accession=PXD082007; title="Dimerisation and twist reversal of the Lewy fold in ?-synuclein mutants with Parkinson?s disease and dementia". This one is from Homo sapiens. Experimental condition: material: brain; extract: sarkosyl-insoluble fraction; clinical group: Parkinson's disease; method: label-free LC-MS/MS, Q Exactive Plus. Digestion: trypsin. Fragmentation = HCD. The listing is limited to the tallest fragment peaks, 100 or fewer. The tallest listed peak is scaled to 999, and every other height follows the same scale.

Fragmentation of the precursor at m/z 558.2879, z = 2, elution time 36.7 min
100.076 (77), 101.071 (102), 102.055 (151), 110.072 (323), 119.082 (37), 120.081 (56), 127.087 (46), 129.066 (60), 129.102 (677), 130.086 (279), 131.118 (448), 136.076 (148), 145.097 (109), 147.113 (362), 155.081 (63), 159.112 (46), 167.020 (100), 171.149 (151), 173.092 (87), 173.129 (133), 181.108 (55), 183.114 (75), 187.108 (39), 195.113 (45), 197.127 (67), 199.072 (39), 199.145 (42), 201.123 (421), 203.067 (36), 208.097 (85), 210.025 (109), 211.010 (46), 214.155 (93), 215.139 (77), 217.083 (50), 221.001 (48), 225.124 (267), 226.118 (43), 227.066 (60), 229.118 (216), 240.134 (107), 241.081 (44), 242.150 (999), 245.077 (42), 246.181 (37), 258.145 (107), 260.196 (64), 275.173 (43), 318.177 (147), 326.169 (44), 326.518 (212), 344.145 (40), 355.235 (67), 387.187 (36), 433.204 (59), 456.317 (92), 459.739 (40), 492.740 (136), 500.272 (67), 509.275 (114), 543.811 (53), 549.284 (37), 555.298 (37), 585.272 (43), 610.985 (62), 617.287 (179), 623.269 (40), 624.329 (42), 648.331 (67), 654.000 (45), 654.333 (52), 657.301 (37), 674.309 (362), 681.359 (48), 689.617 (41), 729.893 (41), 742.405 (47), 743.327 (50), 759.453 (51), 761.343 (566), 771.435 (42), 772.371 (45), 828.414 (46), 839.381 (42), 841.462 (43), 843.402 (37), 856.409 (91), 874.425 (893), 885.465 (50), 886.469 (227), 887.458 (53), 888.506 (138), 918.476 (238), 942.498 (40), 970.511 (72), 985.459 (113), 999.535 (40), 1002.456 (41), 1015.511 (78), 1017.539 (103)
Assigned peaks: Imm-Q 101.071, y1-H2O 129.102, y1-NH3 130.086, y1 147.113, a2 214.155, b2-NH3 225.124, int(LSG-H2O) 240.134, b2 242.150, int(LSG) 258.145, y3 318.177, b3 355.235, y4 433.204, y10-H2O^2+ 492.740, prec-H2O^2+ 549.284, y6 617.287, y7 674.309, y8-H2O 743.327, y8 761.343, y9-H2O 856.409, y9 874.425, y10-NH3 985.459
Possible identities:
- LQLSGPSDGNK, very high
Modifications: none
Formula: C46H78N14O18
Explained intensity: 47%
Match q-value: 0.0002
Protein's organism: Homo sapiens
Measured neutral mass: 1114.561 Da
Order taken from the database: L1-Q2, P6-S7, G9-N10